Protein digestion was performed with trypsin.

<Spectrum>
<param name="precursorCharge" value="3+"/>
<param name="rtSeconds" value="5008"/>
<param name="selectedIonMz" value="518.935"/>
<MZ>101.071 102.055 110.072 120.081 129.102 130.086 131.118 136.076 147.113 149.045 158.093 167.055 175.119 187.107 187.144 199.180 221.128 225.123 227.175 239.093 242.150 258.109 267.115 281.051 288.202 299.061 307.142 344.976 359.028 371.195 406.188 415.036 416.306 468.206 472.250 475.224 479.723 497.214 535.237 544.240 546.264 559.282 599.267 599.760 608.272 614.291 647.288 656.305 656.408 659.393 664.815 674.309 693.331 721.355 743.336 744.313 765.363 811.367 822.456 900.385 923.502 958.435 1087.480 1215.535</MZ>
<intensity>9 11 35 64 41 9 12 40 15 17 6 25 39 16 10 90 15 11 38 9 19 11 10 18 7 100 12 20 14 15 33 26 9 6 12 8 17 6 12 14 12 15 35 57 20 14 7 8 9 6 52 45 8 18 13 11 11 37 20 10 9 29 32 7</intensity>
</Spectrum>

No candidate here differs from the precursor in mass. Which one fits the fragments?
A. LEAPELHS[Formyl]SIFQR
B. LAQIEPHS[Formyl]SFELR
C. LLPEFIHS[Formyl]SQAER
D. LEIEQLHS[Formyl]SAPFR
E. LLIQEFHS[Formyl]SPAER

E, LLIQEFHS[Formyl]SPAER. How many b and y ions does each candidate match? 2 for A, 3 for B, 4 for C, 2 for D and 15 for E.

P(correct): 85%
Identified fragments:
immonium Q	101.07
immonium E	102.06
immonium H	110.07
immonium F	120.08
y(1)-NH3	158.09
y(1)	175.12
a(2)	199.18
b(2)	227.18
internal IQ	242.15
internal QE	258.11
internal IQE	371.20
y(7)²⁺	406.19
y(4)	472.25
y(8)²⁺	479.72
y(9)-H2O²⁺	535.24
y(9)²⁺	544.24
y(5)	559.28
y(10)-H2O²⁺	599.27
y(10)-NH3²⁺	599.76
y(10)²⁺	608.27
y(11)²⁺	664.82
y(6)	674.31
y(12)²⁺	721.36
y(7)	811.37
y(8)	958.44
y(9)	1087.48
y(10)	1215.54